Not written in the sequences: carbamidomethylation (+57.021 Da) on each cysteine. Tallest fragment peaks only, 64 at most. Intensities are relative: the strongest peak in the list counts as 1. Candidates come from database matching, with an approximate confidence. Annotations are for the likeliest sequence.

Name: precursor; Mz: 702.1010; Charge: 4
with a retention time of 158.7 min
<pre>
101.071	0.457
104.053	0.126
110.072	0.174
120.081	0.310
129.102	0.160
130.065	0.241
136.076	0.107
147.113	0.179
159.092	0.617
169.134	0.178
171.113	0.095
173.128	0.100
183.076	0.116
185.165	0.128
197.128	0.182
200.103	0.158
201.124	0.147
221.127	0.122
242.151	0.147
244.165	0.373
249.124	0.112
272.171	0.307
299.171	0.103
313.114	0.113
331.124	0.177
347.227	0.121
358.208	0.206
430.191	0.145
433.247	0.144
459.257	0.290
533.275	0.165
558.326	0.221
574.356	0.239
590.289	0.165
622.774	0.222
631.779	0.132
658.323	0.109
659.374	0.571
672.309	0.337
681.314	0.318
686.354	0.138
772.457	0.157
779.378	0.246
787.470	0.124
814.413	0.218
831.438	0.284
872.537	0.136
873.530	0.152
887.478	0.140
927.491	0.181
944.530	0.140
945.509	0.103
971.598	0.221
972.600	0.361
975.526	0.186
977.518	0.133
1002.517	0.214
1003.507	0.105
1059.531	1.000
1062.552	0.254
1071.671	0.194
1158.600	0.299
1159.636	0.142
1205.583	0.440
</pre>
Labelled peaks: 147.11 y1 | 347.23 y3 | 574.36 y6 | 787.47 y8 | 975.53 y10 | 1062.55 y11 | 779.38 b7 | 631.78 b12++ | 681.31 b13++ | 129.10 y1-H2O | 622.77 b12-H2O++ | 672.31 b13-H2O++ | 104.05 Imm-M | 110.07 Imm-H | 159.09 Imm-W
Proposed peptides: {"HGWVLGEHGDSSVPVWSGMNVAGVSLK": "very likely"}
Modified residues: none | Calculated mass: 2804.3704 Da | Explained intensity: 25% | Bonds covered: 9 of 26 | Protein match: L-lactate dehydrogenase A chain (LDHA, P00338) | Location: 186-212 | Taxon: Homo sapiens | Specificity: one end was not made by the enzyme | Order not shown by the fragments: H1-E7, H8-S12, P14-W16, G18-M19, N20-V21, A22-V24, S25-L26

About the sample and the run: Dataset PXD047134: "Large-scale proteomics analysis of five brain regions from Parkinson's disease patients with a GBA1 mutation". Organism of origin: Homo sapiens. Recorded for this sample: material: brain tissue; clinical group: idiopathic Parkinson's disease. Proteins were cut into peptides with trypsin. The instrument in this experiment was Q Exactive HF; ions were fragmented by HCD.